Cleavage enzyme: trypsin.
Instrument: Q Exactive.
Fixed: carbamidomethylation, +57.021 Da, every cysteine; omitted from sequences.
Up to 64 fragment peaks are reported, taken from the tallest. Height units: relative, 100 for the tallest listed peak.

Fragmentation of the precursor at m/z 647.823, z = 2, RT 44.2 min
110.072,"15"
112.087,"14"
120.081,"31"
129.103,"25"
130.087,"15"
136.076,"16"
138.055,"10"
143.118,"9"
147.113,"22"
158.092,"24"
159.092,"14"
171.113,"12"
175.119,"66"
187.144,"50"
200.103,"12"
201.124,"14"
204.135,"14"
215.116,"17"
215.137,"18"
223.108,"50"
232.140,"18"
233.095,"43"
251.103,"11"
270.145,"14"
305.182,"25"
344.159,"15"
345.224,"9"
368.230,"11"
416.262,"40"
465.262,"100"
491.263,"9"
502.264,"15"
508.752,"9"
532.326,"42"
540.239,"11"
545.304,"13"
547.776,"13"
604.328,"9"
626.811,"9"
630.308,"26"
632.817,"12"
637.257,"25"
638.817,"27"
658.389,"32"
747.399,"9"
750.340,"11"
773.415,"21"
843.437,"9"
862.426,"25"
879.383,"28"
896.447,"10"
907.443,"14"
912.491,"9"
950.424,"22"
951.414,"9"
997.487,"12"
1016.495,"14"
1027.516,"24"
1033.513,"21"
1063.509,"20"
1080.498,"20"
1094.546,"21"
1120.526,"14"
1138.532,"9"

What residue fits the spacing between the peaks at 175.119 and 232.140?
Observed 57.021, residue mass 57.021, matched to glycine (G).

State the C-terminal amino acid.
Arginine, written R.

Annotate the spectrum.
y1 +R 175.119
y2 +G 232.140
y3 +L 345.224
y4 +A 416.262
y5 +E 545.304
y6 +L 658.389
y7 +D 773.415
y8++ +R 465.262
b2 +SY 251.103
b5 +DRD 637.257
b6 +L 750.340
b7 +E 879.383
b8 +A 950.424
b9 +L 1063.509
b10 +G 1120.526
y1-NH3 158.092
y2-NH3 215.116
y8-NH3 912.491
y9-NH3 1027.516
b2-H2O 233.095
a2 223.108
prec-H2O++ 638.817
int. LG-CO 143.118
int. LG 171.113
immonium R-NH3 112.087
immonium Y 136.076

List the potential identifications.
SYDRDLEALGR, probability 0.99

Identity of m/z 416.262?
The ion y4 accounts for m/z 416.262: the last 4 residues (ALGR), charge 1+.

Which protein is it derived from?
Phosphate-specific transport system accessory protein PhoU (phoU, A0A9W6GR60, Methylocystis echinoides), residues 8 to 18; the same sequence is also encoded elsewhere (other genes: 1).

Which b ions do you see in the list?
b2, b5, b6, b7, b8, b9 and b10.

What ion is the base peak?
The annotation at m/z 465.262 is y8++, which stands for the last 8 residues (RDLEALGR), charge 2+.